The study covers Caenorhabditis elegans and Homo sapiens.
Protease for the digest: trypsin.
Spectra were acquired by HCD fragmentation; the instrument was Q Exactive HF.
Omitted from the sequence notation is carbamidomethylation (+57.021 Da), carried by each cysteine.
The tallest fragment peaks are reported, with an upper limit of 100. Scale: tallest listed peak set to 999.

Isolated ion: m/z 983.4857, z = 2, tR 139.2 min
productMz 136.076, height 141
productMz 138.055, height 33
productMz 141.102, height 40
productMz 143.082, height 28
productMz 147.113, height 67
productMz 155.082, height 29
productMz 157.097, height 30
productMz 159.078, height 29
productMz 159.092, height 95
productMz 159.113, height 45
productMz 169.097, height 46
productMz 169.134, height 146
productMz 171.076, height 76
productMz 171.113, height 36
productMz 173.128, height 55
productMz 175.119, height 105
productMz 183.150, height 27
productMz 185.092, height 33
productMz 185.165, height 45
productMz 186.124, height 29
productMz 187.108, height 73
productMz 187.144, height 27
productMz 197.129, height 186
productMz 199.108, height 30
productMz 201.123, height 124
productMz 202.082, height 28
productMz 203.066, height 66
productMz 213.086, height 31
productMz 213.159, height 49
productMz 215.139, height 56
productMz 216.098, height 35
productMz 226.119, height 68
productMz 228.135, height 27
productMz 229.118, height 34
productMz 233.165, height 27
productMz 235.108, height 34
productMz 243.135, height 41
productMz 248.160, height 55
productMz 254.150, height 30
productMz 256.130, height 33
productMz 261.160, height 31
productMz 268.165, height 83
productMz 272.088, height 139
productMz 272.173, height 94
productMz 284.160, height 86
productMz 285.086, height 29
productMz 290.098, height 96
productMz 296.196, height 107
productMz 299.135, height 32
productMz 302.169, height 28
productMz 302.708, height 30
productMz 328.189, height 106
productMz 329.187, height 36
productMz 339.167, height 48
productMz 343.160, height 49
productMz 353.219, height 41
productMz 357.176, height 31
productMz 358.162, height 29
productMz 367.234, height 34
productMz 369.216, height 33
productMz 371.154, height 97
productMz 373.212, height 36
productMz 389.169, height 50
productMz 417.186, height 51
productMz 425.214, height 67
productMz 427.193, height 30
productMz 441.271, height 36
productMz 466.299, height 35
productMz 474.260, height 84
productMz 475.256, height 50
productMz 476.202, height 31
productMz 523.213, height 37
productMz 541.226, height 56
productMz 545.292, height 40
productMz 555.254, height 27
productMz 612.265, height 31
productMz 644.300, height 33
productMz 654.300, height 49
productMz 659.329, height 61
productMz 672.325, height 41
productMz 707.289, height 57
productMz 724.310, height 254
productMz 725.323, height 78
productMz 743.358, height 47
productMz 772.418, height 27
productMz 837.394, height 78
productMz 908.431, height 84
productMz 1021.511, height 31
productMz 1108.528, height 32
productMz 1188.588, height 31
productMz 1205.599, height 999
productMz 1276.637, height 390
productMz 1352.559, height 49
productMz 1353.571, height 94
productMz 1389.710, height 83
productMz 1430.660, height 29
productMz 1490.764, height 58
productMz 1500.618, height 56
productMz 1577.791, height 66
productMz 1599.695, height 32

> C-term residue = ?
Arginine, symbol R.

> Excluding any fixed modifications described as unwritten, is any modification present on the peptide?
Yes. What should be reported: deamidation on Q15.

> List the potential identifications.
* SDSVSTLAPSLALPQ[Deamidated]YCR [95%]

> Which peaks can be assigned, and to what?
| m/z | ion |
|---|---|
| 136.076 | immonium Y |
| 141.102 | int(AP-CO) |
| 157.097 | int(PS-CO) |
| 159.113 | int(SV-CO) |
| 169.097 | int(AP) |
| 173.128 | int(SL-CO) |
| 175.119 | y1+ |
| 185.092 | int(PS) |
| 187.108 | int(SV) |
| 187.144 | int(TL-CO) |
| 197.129 | int(TL-H2O) |
| 201.123 | int(SL) |
| 203.066 | b2+ |
| 215.139 | int(TL) |
| 256.130 | int(APS) |
| 272.088 | b3-H2O+ |
| 284.160 | int(STL-H2O) |
| 290.098 | b3+ |
| 302.169 | int(STL) |
| 369.216 | int(LAPS) |
| 371.154 | b4-H2O+ |
| 389.169 | b4+ |
| 476.202 | b5+ |
| 672.325 | b7-H2O+ |
| 707.289 | y5-NH3+ |
| 724.310 | y5+ |
| 743.358 | b8-H2O+ |
| 837.394 | y6+ |
| 908.431 | y7+ |
| 1021.511 | y8+ |
| 1188.588 | y10-NH3+ |
| 1205.599 | y10+ |
| 1276.637 | y11+ |
| 1389.710 | y12+ |
| 1490.764 | y13+ |
| 1577.791 | y14+ |

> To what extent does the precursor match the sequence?
The error is +2.8 ppm relative to the theoretical m/z of 983.4829.

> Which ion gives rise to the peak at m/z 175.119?
The peak at m/z 175.119 belongs to y1+, i.e. the last residue (R), charge 1+.